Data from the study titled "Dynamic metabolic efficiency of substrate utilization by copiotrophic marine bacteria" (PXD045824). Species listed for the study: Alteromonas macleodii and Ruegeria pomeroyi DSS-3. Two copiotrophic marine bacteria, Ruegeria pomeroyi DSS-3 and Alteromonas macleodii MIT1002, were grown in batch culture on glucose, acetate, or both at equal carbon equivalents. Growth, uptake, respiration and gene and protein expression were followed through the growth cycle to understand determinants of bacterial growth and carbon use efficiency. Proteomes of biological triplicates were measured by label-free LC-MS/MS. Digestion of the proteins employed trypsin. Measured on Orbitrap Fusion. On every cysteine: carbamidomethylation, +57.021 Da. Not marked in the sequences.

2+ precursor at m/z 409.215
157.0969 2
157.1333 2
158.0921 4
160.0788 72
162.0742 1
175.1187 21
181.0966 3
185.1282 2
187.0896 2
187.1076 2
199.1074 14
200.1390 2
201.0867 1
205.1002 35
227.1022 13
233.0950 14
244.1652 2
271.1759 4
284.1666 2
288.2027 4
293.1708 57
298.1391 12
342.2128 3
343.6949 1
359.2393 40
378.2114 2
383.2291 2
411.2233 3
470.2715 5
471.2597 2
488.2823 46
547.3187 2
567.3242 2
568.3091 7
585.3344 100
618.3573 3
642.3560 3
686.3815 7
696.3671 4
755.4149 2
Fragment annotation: y5 (585.3344) | y5++ (293.1708) | y4 (488.2823) | y3 (359.2393) | a2 (205.1002) | y1 (175.1187) | internal TP (199.1074) | b2 (233.0950) | internal PE (227.1022) | internal PEA (298.1391) | y6 (686.3815) | y5-NH3 (568.3091) | y4-H2O (470.2715) | y2-NH3 (271.1759) | y1-NH3 (158.0921) | y2 (288.2027) | y3-NH3 (342.2128) | internal TP-H2O (181.0966) | internal PEAL (411.2233) | internal AL-CO (157.1333) | internal AL (185.1282) | y4-NH3 (471.2597) | y5-H2O (567.3242) | y5-H2O++ (284.1666) | y6++ (343.6949) | internal EA (201.0867)
Peptide call: MTPEALR
Confidence in the match: very high
PTMs: none | Calculated mass: 816.4164 Da | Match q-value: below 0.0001 | Neutral mass: 816.415 Da | Residues the ladder does not order: none